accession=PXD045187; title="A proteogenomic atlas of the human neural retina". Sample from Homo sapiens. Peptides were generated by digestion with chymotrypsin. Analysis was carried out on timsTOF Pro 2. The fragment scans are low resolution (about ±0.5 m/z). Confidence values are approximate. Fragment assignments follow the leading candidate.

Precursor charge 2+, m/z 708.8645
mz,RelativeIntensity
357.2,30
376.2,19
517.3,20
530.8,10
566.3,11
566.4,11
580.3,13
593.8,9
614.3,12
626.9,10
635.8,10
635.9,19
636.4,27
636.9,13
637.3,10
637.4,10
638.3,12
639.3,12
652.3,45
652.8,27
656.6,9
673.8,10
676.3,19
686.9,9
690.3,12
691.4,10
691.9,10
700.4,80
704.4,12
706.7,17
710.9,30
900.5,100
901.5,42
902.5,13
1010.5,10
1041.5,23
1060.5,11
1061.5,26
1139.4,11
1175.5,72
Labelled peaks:
y3 +TQQ: 376.2
y8: 900.5
y9 +C[+57.0215]: 1060.5
y9++: 530.8
y10 +D: 1175.5
y11++ +K: 652.3
b3 +LKD: 357.2
b4 +C[+57.0215]: 517.3
b5 +P: 614.3
b9: 1041.5
b11++ +TQ: 635.9
y8 M+1: 901.5
Top hit: LKDC[+57.0215]PTGRITQQ (prob. 99%)
Monoisotopic mass: 1415.7191 Da; Precursor mass error: -3.3 ppm; From protein: Recoverin (RCVRN, P35243); Precursor neutral mass: 1415.714 Da; Cleavage: one end was not made by the enzyme; Order not shown by the fragments: T6-I9, T10-Q11